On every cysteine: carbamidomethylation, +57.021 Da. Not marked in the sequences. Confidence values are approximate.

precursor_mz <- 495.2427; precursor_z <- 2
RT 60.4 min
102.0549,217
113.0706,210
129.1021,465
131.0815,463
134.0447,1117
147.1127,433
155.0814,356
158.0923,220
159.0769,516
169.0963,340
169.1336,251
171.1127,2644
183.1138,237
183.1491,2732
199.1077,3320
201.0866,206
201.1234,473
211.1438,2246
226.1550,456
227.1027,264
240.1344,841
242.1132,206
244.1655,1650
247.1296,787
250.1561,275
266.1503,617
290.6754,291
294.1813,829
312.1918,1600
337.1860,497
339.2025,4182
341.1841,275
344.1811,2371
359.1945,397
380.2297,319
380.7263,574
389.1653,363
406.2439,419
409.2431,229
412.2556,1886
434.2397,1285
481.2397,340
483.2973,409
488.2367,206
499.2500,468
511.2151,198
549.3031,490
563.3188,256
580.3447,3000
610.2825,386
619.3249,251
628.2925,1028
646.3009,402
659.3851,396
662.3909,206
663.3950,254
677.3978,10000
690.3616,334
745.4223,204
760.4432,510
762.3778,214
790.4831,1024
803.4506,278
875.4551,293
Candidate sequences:
* GTVTSAEPLD (prob. 85%)
Mods: none
Calculated mass: 988.4713 Da
Precursor mass error: -0.5 ppm
Matched intensity: 15%
Bonds covered: 5 of 9
Source protein: ATP synthase subunit 5, mitochondrial (ATP5, P09457)
Neutral mass: 988.471 Da
Termini: one end was not made by the enzyme
Stretches of unproven order: G1-T2, V3-T4, S5-E7
Annotation:
102.0549  imm. E
131.0815  a2
134.0447  y1
159.0769  b2
240.1344  b3-H2O
247.1296  y2
341.1841  b4-H2O
344.1811  y3
359.1945  b4
499.2500  b6-H2O
628.2925  b7-H2O
646.3009  b7

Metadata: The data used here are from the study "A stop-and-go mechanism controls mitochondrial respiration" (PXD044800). The sample derives from Saccharomyces cerevisiae. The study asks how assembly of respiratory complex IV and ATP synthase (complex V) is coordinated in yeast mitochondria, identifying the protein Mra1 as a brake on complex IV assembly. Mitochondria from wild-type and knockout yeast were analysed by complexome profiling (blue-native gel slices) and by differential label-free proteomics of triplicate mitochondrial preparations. Conditions of this sample: material: mitochondria. The protein sample was treated with trypsin for digestion. Instrument = Orbitrap Exploris 480.